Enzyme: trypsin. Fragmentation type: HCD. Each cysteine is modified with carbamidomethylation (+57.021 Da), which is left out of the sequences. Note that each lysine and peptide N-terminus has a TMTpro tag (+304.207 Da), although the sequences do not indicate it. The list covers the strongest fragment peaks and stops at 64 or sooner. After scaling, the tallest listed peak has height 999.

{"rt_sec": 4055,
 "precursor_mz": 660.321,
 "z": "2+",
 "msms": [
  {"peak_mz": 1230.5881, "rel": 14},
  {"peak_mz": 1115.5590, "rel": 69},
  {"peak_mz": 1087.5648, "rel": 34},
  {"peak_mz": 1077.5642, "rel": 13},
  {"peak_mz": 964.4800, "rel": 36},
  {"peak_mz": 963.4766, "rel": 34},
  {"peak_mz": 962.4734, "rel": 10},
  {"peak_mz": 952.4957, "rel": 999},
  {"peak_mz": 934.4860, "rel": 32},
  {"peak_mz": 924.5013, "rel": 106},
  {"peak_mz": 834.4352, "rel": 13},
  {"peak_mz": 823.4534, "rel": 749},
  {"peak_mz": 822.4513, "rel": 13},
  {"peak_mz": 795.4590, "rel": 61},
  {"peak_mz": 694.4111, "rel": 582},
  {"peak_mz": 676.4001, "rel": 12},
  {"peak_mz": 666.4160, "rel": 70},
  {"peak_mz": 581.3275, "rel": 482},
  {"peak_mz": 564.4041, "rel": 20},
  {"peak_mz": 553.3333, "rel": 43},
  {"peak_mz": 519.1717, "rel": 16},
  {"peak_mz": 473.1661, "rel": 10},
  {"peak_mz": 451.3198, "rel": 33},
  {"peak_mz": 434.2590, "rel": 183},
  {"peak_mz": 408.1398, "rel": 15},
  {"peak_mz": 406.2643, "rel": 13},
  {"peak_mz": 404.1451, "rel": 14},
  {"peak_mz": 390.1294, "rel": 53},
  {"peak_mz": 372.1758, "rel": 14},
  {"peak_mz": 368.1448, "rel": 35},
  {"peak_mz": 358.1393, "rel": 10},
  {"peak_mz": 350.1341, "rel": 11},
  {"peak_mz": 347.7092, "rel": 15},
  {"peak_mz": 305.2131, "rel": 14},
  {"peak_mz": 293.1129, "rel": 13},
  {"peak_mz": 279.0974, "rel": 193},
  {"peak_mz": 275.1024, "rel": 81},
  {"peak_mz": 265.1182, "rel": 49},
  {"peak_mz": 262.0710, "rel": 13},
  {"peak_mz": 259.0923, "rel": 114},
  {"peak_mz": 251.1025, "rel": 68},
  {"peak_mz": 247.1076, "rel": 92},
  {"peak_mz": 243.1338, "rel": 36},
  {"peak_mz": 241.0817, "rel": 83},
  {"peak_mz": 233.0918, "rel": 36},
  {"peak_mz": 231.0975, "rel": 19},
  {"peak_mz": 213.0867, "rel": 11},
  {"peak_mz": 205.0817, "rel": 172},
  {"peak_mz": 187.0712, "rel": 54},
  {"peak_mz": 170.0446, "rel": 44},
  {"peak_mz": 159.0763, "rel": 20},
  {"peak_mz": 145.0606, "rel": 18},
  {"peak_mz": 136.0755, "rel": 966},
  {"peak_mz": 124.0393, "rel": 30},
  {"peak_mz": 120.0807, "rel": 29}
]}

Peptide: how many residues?
Its length is 8 residues.

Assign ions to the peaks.
120.0807 imm. F, 136.0755 imm. Y, 187.0712 y2-18, 205.0817 y2, 231.0975 int. EE-28, 241.0817 int. EE-18, 243.1338 int. LE, 251.1025 int. YD-28, 259.0923 int. EE, 265.1182 int. EY-28, 275.1024 int. EY-18, 279.0974 int. YD, 293.1129 int. EY, 305.2131 tag ion, 350.1341 y3-18, 368.1448 y3, 372.1758 int. LEE, 390.1294 int. EYD-18, 406.2643 a1, 408.1398 int. EYD, 434.2590 b1, 553.3333 a2, 581.3275 b2, 666.4160 a3, 676.4001 b3-18, 694.4111 b3, 795.4590 a4, 823.4534 b4, 924.5013 a5, 934.4860 b5-18, 952.4957 b5, 1087.5648 a6, 1115.5590 b6, 1230.5881 b7

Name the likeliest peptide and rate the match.
- EFLEEYDA (0.99)

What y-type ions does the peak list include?
y2 and y3.

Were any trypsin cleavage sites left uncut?
Zero.